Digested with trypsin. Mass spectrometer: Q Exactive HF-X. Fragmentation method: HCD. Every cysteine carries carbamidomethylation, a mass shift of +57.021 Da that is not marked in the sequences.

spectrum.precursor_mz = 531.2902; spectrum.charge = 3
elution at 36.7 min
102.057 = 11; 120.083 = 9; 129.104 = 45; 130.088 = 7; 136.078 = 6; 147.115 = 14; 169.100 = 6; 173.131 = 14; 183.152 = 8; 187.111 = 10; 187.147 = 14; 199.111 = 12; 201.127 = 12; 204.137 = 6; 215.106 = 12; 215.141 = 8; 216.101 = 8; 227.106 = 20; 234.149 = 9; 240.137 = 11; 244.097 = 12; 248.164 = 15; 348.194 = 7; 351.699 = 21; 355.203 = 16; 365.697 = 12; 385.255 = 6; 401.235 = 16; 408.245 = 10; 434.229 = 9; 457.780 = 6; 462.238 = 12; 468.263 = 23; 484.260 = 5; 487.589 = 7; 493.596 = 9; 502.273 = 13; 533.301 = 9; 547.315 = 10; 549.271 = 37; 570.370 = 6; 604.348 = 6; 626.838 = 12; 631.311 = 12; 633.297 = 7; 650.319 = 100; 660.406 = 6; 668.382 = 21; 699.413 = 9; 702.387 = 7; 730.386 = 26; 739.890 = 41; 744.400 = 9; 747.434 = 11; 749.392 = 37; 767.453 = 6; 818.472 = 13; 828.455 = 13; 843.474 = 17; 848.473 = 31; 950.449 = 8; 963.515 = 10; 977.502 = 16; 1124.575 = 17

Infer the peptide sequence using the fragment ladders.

The precursor has m/z 531.2902 and charge 3+, which gives a neutral mass of 1590.849 Da.

From a start of water plus a proton (19.018), the y ions read from the C-terminal end:
y1 147.115: +128.097 = K
y2 234.149: +87.034 = S
y3 348.194: +114.045 = N
y4 462.238: +114.044 = N
y5 549.271: +87.033 = S
y6 650.319: +101.048 = T
y7 749.392: +99.073 = V
y9 977.502: +228.110 = possibly D + L/I, or E + V, or M + P
y10 1124.575: +147.073 = F
Step from the last y ion to MH+: 467.28 = residues left unassigned

b ladder from the N-terminus, baseline proton = 1.007:
b(n) 744.400: +743.393 = residues left unassigned
b(n) 843.474: +99.074 = V

Joining the ladders at b 744.400 and y 977.502: 129.04 = E

These singly charged ions give only part of the sequence: <gap 467.28>FEVVTSNNSK.

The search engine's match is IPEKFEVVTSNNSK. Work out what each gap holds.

IPEK weighs 467.274, for the gap of 467.28.
Peptide mass: 1590.825 Da (calculated).

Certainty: 99%
What each peak is: 650.319 = y(6), 129.104 = y(1)-H2O, 739.890 = y(13)^2, 549.271 = y(5), 749.392 = y(7), 730.386 = int. PEKFEV, 1124.575 = y(10), 843.474 = b(7), 977.502 = y(9), 355.203 = int. PEK, 147.115 = y(1), 502.273 = int. PEKF, 462.238 = y(4), 626.838 = y(11)^2, 102.057 = imm. E, 493.596 = y(13)^3, 120.083 = imm. F, 234.149 = y(2), 744.400 = b(6), 183.152 = a(2), 633.297 = y(6)-NH3, 348.194 = y(3), 130.088 = y(1)-NH3
Further peaks fit a co-eluting peptide: VDSTILGTEK, 2+, precursor 531.79. Ions: 215.106 = b(2), 434.229 = y(4), 547.315 = y(5), 660.406 = y(6), 963.515 = y(9)